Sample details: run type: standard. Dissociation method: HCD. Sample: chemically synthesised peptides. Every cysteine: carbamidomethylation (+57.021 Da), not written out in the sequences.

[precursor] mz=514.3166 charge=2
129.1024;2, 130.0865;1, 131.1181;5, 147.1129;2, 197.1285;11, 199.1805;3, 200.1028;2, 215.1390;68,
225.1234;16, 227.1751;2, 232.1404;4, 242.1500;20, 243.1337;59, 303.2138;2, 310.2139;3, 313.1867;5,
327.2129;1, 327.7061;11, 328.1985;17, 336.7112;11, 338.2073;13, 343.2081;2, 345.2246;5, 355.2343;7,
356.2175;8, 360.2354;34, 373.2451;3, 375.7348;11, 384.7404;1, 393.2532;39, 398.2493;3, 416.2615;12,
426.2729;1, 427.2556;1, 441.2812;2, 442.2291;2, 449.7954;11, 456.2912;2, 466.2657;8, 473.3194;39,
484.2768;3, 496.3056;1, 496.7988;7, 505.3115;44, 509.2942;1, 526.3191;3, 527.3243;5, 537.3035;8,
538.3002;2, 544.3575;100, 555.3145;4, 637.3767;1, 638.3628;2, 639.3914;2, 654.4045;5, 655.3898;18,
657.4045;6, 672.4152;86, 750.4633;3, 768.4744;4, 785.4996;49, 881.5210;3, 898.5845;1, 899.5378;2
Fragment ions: y1 147.1129, y2 303.2138, y3 360.2354, y4 473.3194, y5 544.3575, y6 672.4152, y6++ 336.7112, y7 785.4996, y7++ 393.2532, y8 898.5845, y8++ 449.7954, b2 243.1337, b3 356.2175, b4 484.2768, b5 555.3145, b8 881.5210, y1-H2O 129.1024, y1-NH3 130.0865, y3-NH3 343.2081, y4-NH3 456.2912, y6-NH3 655.3898, y6-NH3++ 328.1985, y7-NH3 768.4744, y7-NH3++ 384.7404, y8-NH3++ 441.2812, b2-H2O 225.1234, b3-H2O 338.2073, b4-H2O 466.2657, b5-H2O 537.3035, a2 215.1390, precursor-H2O++ 505.3115, int(LL-CO) 199.1805, int(QA) 200.1028, int(LL) 227.1751, int(LQ) 242.1500, int(LQA) 313.1867, int(IGR) 327.2129, int(LLQ) 355.2343, int(AIGR) 398.2493, int(LLQA) 426.2729
Best hit: ELLQAIGRK
Reliability: 99%
Runners-up: none close
Calculated mass: 1026.6186 Da
Share of listed intensity explained: 87%